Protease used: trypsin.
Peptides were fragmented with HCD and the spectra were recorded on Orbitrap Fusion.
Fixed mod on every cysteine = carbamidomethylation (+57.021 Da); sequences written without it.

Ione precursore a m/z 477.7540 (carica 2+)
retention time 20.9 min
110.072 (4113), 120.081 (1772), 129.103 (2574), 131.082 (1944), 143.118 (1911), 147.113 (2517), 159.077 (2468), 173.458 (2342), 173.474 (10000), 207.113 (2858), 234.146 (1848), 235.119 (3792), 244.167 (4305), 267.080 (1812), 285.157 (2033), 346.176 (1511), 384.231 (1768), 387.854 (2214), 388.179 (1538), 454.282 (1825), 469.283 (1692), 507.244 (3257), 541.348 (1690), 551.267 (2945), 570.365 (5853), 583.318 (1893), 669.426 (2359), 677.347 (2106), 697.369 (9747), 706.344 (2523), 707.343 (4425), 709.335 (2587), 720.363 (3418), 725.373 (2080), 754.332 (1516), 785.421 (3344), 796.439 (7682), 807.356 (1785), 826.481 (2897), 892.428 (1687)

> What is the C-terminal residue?
Lysine (K).

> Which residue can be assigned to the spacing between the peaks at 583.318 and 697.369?
The residue matching the gap of 114.051 is asparagine (N), residue mass 114.043.

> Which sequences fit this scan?
SAVNEHAVK [0.99]

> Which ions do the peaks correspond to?
697.369 y_6, 796.439 y_7, 110.072 imm. H, 709.335 b_7, 129.103 y_1-H2O, 147.113 y_1, 159.077 b_2, 285.157 int. AVN, 131.082 a_2, 583.318 y_5, 454.282 y_4

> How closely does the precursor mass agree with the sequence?
Theory gives m/z 477.7538; the error is then +0.4 ppm.